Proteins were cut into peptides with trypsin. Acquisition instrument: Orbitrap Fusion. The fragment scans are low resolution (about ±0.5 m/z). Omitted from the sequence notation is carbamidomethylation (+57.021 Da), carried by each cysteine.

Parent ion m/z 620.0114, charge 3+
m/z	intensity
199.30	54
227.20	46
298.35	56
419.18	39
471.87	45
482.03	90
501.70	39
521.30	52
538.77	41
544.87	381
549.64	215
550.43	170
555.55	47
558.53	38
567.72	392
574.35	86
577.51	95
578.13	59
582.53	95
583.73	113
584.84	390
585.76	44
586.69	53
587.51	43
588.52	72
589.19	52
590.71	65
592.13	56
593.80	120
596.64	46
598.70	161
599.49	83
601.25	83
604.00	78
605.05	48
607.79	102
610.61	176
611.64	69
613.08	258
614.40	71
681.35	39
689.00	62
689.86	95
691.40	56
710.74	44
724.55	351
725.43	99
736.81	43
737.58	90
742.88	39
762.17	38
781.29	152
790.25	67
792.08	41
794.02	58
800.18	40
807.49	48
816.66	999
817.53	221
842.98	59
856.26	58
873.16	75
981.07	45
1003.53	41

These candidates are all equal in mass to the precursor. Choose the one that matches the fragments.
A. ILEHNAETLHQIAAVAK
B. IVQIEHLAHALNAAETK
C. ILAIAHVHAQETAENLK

Candidate C: ILAIAHVHAQETAENLK. In terms of matched b and y ions, the counts are 8 for A, 6 for B and 14 for C.

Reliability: 0.99
What each peak is:
227.20: b2
298.35: b3
544.87: y15(3+)
574.35: y5
582.53: y16(3+)
583.73: b11-H2O(2+) or b11-NH3(2+)
601.25: b6-H2O
689.00: y12(2+)
724.55: y13(2+)
742.88: b14(2+)
781.29: y14(2+)
816.66: y15(2+)
873.16: y16(2+)
1003.53: y9